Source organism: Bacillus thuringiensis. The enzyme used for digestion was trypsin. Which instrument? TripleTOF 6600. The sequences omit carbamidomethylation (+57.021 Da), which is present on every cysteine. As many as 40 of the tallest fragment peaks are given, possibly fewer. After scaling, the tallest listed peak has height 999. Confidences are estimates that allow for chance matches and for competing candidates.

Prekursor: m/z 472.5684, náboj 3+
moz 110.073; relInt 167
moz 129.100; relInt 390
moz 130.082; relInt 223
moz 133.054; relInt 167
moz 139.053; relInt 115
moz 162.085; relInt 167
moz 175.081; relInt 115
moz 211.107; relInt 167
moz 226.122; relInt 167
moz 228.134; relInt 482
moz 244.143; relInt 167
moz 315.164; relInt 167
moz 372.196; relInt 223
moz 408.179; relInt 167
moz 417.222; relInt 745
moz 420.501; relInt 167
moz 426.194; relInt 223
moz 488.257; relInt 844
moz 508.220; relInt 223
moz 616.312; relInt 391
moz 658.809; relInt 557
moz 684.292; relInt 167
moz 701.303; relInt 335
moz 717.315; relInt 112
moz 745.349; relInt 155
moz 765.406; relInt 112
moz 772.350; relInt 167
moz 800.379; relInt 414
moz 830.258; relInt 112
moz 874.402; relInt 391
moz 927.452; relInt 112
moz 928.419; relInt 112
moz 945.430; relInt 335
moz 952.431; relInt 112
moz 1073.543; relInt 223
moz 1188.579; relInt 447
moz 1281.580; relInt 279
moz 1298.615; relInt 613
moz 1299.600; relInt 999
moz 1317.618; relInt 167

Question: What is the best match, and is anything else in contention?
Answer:
1. VQDKAEEQANQR (99%)

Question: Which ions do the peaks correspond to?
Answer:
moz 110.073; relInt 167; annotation none
moz 129.100; relInt 390; annotation none
moz 130.082; relInt 223; annotation none
moz 133.054; relInt 167; annotation none
moz 139.053; relInt 115; annotation none
moz 162.085; relInt 167; annotation none
moz 175.081; relInt 115; annotation none
moz 211.107; relInt 167; annotation b2-17
moz 226.122; relInt 167; annotation none
moz 228.134; relInt 482; annotation b2
moz 244.143; relInt 167; annotation none
moz 315.164; relInt 167; annotation a3
moz 372.196; relInt 223; annotation none
moz 408.179; relInt 167; annotation none
moz 417.222; relInt 745; annotation y3
moz 420.501; relInt 167; annotation none
moz 426.194; relInt 223; annotation none
moz 488.257; relInt 844; annotation y4
moz 508.220; relInt 223; annotation none
moz 616.312; relInt 391; annotation y5
moz 658.809; relInt 557; annotation y11(2+)
moz 684.292; relInt 167; annotation none
moz 701.303; relInt 335; annotation none
moz 717.315; relInt 112; annotation none
moz 745.349; relInt 155; annotation y6
moz 765.406; relInt 112; annotation none
moz 772.350; relInt 167; annotation none
moz 800.379; relInt 414; annotation b7
moz 830.258; relInt 112; annotation none
moz 874.402; relInt 391; annotation y7
moz 927.452; relInt 112; annotation none
moz 928.419; relInt 112; annotation b8
moz 945.430; relInt 335; annotation y8
moz 952.431; relInt 112; annotation none
moz 1073.543; relInt 223; annotation y9
moz 1188.579; relInt 447; annotation y10
moz 1281.580; relInt 279; annotation none
moz 1298.615; relInt 613; annotation y11-18
moz 1299.600; relInt 999; annotation y11-17
moz 1317.618; relInt 167; annotation none

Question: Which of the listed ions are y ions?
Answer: y3, y4, y5, y6, y7, y8, y9, y10 and y11.

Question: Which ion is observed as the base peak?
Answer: m/z 1299.600, ion y11-17, the last 11 residues (QDKAEEQANQR), charge 1+ after loss of ammonia.